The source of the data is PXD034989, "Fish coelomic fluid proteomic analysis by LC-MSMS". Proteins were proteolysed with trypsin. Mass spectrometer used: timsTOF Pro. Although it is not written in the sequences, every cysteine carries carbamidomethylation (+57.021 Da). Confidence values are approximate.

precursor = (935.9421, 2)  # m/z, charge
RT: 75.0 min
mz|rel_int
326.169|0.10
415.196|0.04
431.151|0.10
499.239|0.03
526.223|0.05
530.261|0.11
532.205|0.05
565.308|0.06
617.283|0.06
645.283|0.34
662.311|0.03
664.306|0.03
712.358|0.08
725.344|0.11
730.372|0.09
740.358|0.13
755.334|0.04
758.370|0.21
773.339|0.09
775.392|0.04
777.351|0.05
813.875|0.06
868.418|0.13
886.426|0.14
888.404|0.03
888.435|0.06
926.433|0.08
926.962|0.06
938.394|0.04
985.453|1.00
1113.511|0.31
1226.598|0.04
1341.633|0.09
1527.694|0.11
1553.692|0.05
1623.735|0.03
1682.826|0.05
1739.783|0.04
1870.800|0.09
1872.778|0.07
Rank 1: LTEWDIQPYCYINR
ID confidence: 99%
Could also be: n/a
Chemical formula: C85H123N21O25S; Monoisotopic mass: 1869.8720 Da; Precursor error: -1.2 ppm; Neutral mass: 1869.870 Da; Order taken from the database: L1-E3, Y11-R14
Fragment assignments: b3-H2O at 326.169, internal WDI at 415.196, b4 at 530.261, internal TEWD at 532.205, y4 at 565.308, b5 at 645.283, y10-H2O²⁺ at 662.311, y5 at 725.344, a6 at 730.372, b6-H2O at 740.358, b6 at 758.370, b7-H2O at 868.418, b7 at 886.426, y6 at 888.404, y7 at 985.453, y8 at 1113.511, y9 at 1226.598, y10 at 1341.633, y11 at 1527.694, y13-H2O at 1739.783